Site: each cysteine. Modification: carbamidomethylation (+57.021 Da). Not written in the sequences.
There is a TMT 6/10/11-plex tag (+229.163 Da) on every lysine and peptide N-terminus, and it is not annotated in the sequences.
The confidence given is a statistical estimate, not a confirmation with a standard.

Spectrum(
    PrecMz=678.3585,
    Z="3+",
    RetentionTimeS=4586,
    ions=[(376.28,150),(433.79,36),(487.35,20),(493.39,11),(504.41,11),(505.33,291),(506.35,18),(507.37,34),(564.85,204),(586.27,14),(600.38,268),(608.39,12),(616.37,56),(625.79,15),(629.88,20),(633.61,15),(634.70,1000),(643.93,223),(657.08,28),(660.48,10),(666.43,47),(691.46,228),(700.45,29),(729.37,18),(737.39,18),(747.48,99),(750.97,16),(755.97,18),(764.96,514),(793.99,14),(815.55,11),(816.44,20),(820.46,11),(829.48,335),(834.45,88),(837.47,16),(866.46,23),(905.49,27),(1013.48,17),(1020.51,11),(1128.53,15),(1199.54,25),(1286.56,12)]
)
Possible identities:
#1 HLQEEFDASLEEK	99%
Theoretical neutral mass: 2032.0519 Da
Error: +0.9 ppm
Explained intensity: 92%
Bonds covered: 9 of 12
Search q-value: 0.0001
Order not shown by the fragments: H1-Q3
Peaks accounted for:
mz,ion
376.28,y1
505.33,y2
747.48,y4
834.45,y5
905.49,y6
1020.51,y7
608.39,b3
866.46,b5
433.79,b5++
1013.48,b6
507.37,b6++
1128.53,b7
564.85,b7++
1199.54,b8
600.38,b8++
643.93,b9++
700.45,b10++
764.96,b11++
829.48,b12++
616.37,y3-H2O
816.44,y5-H2O
634.70,b9-H2O++
691.46,b10-H2O++
506.35,y2 isotope

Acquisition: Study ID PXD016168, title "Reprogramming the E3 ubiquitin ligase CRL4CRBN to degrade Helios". Material from Homo sapiens was analysed. Digestion of the proteins employed trypsin. Note that the data were acquired on Orbitrap Fusion Lumos with CID fragmentation. The fragment scans are low resolution (about ±0.5 m/z).